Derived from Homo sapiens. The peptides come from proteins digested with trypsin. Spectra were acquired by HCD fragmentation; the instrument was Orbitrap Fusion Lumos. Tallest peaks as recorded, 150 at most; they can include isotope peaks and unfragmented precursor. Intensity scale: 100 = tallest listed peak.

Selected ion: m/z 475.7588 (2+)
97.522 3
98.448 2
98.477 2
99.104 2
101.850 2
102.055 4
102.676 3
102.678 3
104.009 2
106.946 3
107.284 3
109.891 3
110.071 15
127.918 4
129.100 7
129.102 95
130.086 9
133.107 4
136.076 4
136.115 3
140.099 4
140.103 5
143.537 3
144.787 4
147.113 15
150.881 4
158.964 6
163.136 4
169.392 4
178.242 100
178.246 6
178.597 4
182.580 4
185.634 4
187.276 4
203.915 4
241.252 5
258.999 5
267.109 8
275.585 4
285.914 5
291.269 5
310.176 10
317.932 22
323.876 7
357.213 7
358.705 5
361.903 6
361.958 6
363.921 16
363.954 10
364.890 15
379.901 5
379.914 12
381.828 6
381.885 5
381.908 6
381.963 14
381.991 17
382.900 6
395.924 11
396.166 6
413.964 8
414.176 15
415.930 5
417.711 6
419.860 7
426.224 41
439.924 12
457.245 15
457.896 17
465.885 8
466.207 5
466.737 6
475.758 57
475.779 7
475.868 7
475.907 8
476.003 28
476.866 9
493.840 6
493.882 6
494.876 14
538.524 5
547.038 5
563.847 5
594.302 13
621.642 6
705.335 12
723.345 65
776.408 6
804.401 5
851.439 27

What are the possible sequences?
VKEHFYK (0.99)

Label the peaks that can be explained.
147.113 → y1+ +K
310.176 → y2+ +Y
457.245 → y3+ +F
594.302 → y4+ +H
723.345 → y5+ +E
851.439 → y6+ +K
426.224 → y6++
357.213 → b3+ +VKE
804.401 → b6+ +HFY
129.102 → y1-H2O+
130.086 → y1-NH3+
705.335 → y5-H2O+
417.711 → y6-NH3++
776.408 → a6+
475.758 → prec++
396.166 → internal EHF-H2O
414.176 → internal EHF
102.055 → Imm-E
110.071 → Imm-H
136.076 → Imm-Y

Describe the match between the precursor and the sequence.
The theoretical m/z is 475.7584, which gives an error of +0.9 ppm.

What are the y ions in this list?
y1, y2, y3, y4, y5 and y6.

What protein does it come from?
Phenylalanine--tRNA ligase, mitochondrial (FARS2, O95363), residues 93 to 99.